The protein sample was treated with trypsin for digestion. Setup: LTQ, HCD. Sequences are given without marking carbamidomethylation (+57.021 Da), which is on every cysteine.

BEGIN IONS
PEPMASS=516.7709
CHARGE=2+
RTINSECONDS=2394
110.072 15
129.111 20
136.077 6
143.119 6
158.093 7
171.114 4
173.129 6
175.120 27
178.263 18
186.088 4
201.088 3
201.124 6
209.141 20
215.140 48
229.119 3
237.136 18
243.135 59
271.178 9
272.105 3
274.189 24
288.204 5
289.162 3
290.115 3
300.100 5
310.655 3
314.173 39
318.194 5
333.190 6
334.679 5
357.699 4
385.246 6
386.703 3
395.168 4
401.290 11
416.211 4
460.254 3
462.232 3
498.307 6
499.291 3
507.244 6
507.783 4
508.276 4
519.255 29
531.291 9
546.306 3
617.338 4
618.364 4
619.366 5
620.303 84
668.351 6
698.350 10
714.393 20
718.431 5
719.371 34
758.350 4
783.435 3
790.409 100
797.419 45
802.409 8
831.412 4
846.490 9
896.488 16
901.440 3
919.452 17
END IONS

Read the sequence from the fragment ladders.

From precursor m/z 516.7709 and charge 2+, the neutral mass comes to 1031.527 Da.

Starting from water plus a proton (19.018), the y series reads from the C-terminus:
y1 175.120: +156.102 = R
y3 333.190: +158.070 = a gap that could be A + S, or G + T
y4 462.232: +129.042 = E
y5 519.255: +57.023 = G
y6 620.303: +101.048 = T
y7 719.371: +99.068 = V
y8 790.409: +71.038 = A
y9 919.452: +129.043 = E
The last y ion falls 113.08 short of MH+, which corresponds to L/I

The b ions, taken from the N-terminus, build up from a proton (1.007):
b2 243.135: +242.128 = a gap that could be E + L/I, or K + N
b3 314.173: +71.038 = A

Putting the steps together: LEAVTGE<158.070>R. This is not a full sequence. Each L may be isoleucine.

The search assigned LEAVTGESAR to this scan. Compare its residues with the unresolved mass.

SA accounts for the 158.070 gap (calc. 158.069).
Calculated mass 1031.525 Da; observed 1031.527 Da.

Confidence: very high
Peak identities:
175.12 → y1
333.19 → y3
462.23 → y4
519.26 → y5
620.30 → y6
310.66 → y6^2
719.37 → y7
790.41 → y8
919.45 → y9
243.14 → b2
314.17 → b3
158.09 → y1-NH3
386.70 → y8-H2O^2
901.44 → y9-H2O
215.14 → a2
143.12 → internal AV-CO
171.11 → internal AV
173.13 → internal VT-CO
201.09 → internal EA
201.12 → internal VT